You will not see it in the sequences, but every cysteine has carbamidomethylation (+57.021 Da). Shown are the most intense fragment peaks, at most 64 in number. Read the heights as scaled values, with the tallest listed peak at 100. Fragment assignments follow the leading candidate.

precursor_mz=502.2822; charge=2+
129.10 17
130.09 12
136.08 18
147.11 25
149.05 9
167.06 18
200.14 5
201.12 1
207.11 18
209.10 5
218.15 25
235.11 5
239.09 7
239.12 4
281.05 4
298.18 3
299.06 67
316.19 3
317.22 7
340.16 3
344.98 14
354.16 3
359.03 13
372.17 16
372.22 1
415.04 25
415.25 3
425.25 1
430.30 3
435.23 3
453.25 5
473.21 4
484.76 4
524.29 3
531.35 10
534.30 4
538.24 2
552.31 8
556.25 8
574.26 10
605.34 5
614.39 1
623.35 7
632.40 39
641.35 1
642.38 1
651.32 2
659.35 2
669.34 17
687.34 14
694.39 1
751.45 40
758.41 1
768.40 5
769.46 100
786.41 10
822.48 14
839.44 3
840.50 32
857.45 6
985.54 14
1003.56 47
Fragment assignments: 147.11 [y1], 218.15 [y2], 317.22 [y3], 430.30 [y4], 531.35 [y5], 632.40 [y6], 769.46 [y7], 840.50 [y8], 235.11 [b2], 372.17 [b3], 473.21 [b4], 574.26 [b5], 687.34 [b6], 786.41 [b7], 857.45 [b8], 129.10 [y1-H2O], 130.09 [y1-NH3], 200.14 [y2-H2O], 201.12 [y2-NH3], 614.39 [y6-H2O], 751.45 [y7-H2O], 822.48 [y8-H2O], 354.16 [b3-H2O], 556.25 [b5-H2O], 669.34 [b6-H2O], 768.40 [b7-H2O], 839.44 [b8-H2O], 207.11 [a2], 659.35 [a6], 1003.56 [parent], 209.10 [internal-AH], 239.12 [internal-HT], 298.18 [internal-TTI-H2O], 316.19 [internal-TTI], 340.16 [internal-HTT], 415.25 [internal-TTIV], 453.25 [internal-HTTI], 136.08 [Imm-Y]
Best match: YAHTTIVAK
Reliability: confident
PTMs: none
Elemental formula: C46H74N12O13
Theoretical neutral mass: 1002.5498 Da
Bonds covered: 8 of 8
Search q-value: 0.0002
Protein: Inter-alpha-trypsin inhibitor heavy chain H4-like isoform X1 (LOC113492781, A0A7E5VDC6)
Residues: 73-81
Measured neutral mass: 1002.550 Da

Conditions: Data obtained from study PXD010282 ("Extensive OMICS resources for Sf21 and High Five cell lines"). The study covers Spodoptera frugiperda and Trichoplusia ni. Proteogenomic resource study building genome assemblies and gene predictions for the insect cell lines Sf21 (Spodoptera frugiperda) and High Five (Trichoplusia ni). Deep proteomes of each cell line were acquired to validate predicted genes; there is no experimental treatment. Sample conditions: strain: High Five; material: cells; extract: tryptic peptides, high pH reversed-phase prefractionated; method: MaxQuant Andromeda peak list, HCD FTMS. Proteins were proteolysed with trypsin. Fragment peaks have been charge-reduced to 1+ wherever their charge could be determined.